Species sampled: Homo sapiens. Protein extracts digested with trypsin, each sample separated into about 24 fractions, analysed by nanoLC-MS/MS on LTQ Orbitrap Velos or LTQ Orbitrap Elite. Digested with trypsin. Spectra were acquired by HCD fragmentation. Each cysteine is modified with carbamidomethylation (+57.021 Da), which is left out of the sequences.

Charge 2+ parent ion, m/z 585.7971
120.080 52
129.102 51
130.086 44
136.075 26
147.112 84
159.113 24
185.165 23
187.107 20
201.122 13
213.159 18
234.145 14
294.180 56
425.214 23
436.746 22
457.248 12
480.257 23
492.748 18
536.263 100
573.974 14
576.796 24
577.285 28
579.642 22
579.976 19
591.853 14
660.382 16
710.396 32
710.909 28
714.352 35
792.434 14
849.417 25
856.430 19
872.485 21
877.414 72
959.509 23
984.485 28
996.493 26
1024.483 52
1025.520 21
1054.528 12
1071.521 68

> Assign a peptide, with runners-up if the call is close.
VSQNREYFK
ID confidence: 0.99

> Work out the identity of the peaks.
imm F	120.080
y1-H2O	129.102
y1-NH3	130.086
imm Y	136.075
y1	147.112
a2	159.113
b2	187.107
y2	294.180
y3	457.248
y7(2+)	492.748
y8(2+)	536.263
precursor-H2O(2+)	576.796
precursor-NH3(2+)	577.285
b6	714.352
a7	849.417
y6	856.430
b7	877.414
y7	984.485
a8	996.493
b8	1024.483
y8	1071.521

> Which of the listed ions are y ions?
y1, y2, y3, y6, y7 and y8.